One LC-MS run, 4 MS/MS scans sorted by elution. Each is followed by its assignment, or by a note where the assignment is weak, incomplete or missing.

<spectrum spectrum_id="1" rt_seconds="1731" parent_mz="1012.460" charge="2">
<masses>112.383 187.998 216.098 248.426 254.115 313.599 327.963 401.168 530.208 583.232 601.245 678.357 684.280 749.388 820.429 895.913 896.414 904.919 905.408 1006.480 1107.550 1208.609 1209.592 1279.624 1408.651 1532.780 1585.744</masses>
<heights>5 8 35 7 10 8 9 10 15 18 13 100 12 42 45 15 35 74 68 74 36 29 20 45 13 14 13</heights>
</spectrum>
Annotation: 678.357 y6, 749.388 y7 +A, 820.429 y8 +A, 1006.480 y10 +GE, 1107.550 y11 +T, 1208.609 y12 +T, 1279.624 y13 +A, 1408.651 y14 +E, 904.919 y18^2, 216.098 b2 +SQ, 895.913 y18-18^2, 896.414 y18-17^2, 401.168 int(PSSE), 530.208 int(PSSEE), 601.245 int(PSSEEA)
Peptide matches:
1. SQPSSEEATTGEAAPVSGYR	high, 90%
Explained intensity: 75%

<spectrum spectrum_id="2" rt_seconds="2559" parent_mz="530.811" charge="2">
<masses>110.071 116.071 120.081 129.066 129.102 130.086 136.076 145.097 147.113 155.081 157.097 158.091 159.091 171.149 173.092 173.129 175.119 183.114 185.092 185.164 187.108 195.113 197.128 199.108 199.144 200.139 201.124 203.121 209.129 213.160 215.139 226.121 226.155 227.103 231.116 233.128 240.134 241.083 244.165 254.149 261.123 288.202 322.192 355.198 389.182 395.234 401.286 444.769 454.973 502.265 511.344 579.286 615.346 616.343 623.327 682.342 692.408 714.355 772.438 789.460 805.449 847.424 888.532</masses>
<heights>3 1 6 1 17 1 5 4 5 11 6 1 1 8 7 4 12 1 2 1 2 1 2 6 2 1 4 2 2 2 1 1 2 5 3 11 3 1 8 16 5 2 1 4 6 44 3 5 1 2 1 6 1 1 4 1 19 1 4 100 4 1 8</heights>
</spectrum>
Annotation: 175.119 y1 +R, 288.202 y2 +L, 401.286 y3 +L, 692.408 y5 +YQ, 789.460 y6 +P, 395.234 y6^2, 888.532 y7 +V, 444.769 y7^2, 173.092 b2 +AT, 158.091 y1-17, 772.438 y6-17, 155.081 b2-18, 254.149 b3-18, 145.097 a2, 244.165 a3, 173.129 int(TV-28), 183.114 int(TV-18), 197.128 int(VP), 201.124 int(TV), 233.128 int(PY-28), 261.123 int(PY), 389.182 int(PYQ), 502.265 int(PYQL), 615.346 int(PYQLL), 136.076 imm Y
Peptide matches:
1. ATVPYQLLR	very high, 99%
Explained intensity: 71%

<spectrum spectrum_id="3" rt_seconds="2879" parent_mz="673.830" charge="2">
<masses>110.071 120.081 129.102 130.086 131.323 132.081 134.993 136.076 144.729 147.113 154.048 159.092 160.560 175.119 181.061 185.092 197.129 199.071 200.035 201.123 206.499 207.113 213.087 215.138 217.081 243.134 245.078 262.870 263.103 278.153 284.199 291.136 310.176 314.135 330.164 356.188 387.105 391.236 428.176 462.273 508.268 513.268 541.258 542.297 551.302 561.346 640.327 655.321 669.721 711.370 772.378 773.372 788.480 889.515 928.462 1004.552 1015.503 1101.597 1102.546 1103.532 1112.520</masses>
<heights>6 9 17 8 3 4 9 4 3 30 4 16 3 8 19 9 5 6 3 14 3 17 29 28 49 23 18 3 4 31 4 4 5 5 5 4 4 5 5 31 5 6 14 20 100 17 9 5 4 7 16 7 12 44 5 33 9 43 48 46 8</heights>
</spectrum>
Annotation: 147.113 y1 +K, 278.153 y2 +M, 391.236 y3 +L, 462.273 y4 +A, 561.346 y5 +V, 788.480 y7 +NL, 889.515 y8 +T, 1004.552 y9 +D, 1101.597 y10 +P, 551.302 y10^2, 245.078 b2 +DE, 129.102 y1-18, 130.086 y1-17, 542.297 y10-18^2, 217.081 a2, 314.135 a3, 185.092 int(PD-28), 213.087 int(PD), 284.199 int(LVA), 428.176 int(PDTN), 541.258 int(PDTNL), 640.327 int(PDTNLV)
Peptide matches:
1. DEPDTNLVALMK isolated at M+1	high, 90%
Explained intensity: 58%

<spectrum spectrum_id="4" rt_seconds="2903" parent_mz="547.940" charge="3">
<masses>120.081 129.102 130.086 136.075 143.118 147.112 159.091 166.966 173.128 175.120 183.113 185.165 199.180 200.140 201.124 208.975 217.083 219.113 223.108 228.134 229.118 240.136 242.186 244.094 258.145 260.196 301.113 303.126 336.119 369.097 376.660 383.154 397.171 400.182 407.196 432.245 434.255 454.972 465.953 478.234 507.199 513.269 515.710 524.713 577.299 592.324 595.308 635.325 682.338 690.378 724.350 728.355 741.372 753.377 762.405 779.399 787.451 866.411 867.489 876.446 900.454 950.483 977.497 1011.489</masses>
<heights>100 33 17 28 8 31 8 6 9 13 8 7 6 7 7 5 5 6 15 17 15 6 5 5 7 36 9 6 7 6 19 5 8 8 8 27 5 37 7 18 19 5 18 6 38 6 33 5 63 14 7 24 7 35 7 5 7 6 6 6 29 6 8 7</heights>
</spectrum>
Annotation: 147.112 y1 +K, 260.196 y2 +L, 432.245 y4 +GD, 595.308 y5 +Y, 682.338 y6 +S, 753.377 y7 +A, 900.454 y8 +F, 228.134 b2 +LN, 513.269 b5 +EGV, 741.372 b7 +VE, 129.102 y1-18, 130.086 y1-17, 242.186 y2-18, 577.299 y5-18, 1011.489 y9-18, 397.171 b4-17, 724.350 b7-17, 200.140 a2, 201.124 int(VE-28), 219.113 int(FA), 229.118 int(VE), 244.094 int(NE), 301.113 int(NEG), 336.119 int(YGD), 400.182 int(NEGV), 120.081 imm F, 136.075 imm Y
Peptide matches:
1. LNEGVVEFASYGDLK isolated at M+1	low, 60%
2. LN[Deamidated]EGVVEFASYGDLK	very low, 30%

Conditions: Source organism: Homo sapiens. Peptides were produced with trypsin as the protease. Note that fragmentation was by HCD.